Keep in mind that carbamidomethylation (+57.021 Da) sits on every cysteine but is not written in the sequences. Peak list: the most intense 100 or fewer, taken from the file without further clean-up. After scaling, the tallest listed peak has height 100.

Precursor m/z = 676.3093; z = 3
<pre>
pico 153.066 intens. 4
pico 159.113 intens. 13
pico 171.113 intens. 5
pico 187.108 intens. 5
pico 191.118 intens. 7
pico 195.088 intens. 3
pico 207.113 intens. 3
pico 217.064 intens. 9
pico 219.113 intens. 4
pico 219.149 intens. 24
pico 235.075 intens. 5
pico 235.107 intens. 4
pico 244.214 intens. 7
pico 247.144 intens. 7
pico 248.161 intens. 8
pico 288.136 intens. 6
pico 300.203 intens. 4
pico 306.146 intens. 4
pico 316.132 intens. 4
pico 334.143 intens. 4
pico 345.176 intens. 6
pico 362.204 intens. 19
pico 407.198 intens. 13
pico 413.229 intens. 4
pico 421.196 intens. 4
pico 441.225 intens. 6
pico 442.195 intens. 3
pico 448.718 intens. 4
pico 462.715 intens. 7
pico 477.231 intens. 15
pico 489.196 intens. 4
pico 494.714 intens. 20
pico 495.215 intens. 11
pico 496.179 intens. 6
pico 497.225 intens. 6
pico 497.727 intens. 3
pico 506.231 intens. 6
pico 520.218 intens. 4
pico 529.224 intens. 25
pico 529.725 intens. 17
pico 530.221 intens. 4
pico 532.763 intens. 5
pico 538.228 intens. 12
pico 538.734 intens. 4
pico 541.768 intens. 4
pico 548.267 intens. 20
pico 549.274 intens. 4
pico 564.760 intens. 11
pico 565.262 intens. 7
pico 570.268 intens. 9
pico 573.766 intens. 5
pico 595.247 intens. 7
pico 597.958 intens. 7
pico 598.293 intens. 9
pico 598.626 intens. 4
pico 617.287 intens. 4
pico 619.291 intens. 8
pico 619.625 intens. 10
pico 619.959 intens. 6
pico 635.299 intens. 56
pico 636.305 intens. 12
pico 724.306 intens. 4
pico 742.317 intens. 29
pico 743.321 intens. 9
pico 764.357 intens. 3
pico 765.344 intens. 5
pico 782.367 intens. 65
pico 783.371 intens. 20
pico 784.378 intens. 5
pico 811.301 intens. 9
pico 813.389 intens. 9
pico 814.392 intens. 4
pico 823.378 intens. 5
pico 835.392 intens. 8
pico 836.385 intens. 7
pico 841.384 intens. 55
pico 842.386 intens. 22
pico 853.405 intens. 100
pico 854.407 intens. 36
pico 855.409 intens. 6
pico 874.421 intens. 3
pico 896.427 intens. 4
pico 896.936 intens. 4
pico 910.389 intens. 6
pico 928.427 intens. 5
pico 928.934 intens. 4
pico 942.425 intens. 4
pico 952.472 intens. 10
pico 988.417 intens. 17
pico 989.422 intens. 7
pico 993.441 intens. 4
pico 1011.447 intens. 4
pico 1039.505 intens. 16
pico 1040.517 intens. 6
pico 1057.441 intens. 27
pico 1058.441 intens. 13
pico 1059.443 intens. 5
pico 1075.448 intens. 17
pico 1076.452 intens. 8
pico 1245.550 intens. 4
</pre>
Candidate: FVGHEGDVM[Oxidation]SVAFSADNTK
Confidence: 99%
Modifications: oxidation on M9
Precursor error: -2.0 ppm
Bonds covered: 14 of 18
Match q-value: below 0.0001
Precursor neutral mass: 2025.906 Da
Marked peaks: y2 = 248.161 | y3 = 362.204 | y4 = 477.231 | y5 = 548.267 | y6 = 635.299 | y7 = 782.367 | y8 = 853.405 | y9 = 952.472 | y10 = 1039.505 | b2 = 247.144 | b4 = 441.225 | b5 = 570.268 | b7 = 742.317 | b8 = 841.384 | b8++ = 421.196 | b9 = 988.417 | b9++ = 494.714 | b10 = 1075.448 | b10++ = 538.228 | b12 = 1245.550 | y3-NH3 = 345.176 | y6-H2O = 617.287 | y7-H2O = 764.357 | y7-NH3 = 765.344 | y8-H2O = 835.392 | y8-NH3 = 836.385 | b7-H2O = 724.306 | b8-H2O = 823.378 | b10-CH4SO = 1011.447 | b10-H2O = 1057.441 | b10-H2O++ = 529.224 | a2 = 219.149 | a4 = 413.229 | a8 = 813.389 | int. SV-CO = 159.113 | int. VA = 171.113 | int. SV = 187.108 | int. AF-CO = 191.118 | int. GH = 195.088 | int. FS-CO = 207.113 | int. M[Oxidation]S-H2O = 217.064 | int. AF = 219.113 | int. M[Oxidation]S = 235.075 | int. FS = 235.107 | int. AFS-H2O = 288.136 | int. AFS = 306.146 | int. VM[Oxidation]S-H2O = 316.132 | int. VM[Oxidation]S = 334.143 | b9++ isotope = 495.215 | b10-H2O++ isotope = 529.725 | b10++ isotope = 538.734 | y5 isotope = 549.274 | y6 isotope = 636.305 | b7 isotope = 743.321 | y7 isotope = 783.371 | y7 2nd isotope = 784.378 | a8 isotope = 814.392 | b8 isotope = 842.386 | y8 isotope = 854.407 | y8 2nd isotope = 855.409 | b9 isotope = 989.422 | y10 isotope = 1040.517 | b10-H2O isotope = 1058.441 | b10-H2O 2nd isotope = 1059.443 | b10 isotope = 1076.452

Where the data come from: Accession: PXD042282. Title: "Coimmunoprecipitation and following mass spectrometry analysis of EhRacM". The analysed material came from Entamoeba histolytica HM-1:IMSS. Sample details: strain: HM-1:IMSS; material: trophozoites; genotype: empty vector (pEhEx-HA mock); treatment: DSP crosslinking; medium: BIS medium; extract: anti-HA co-immunoprecipitation eluate. Digestion enzyme: trypsin. The instrument was Orbitrap Fusion Lumos.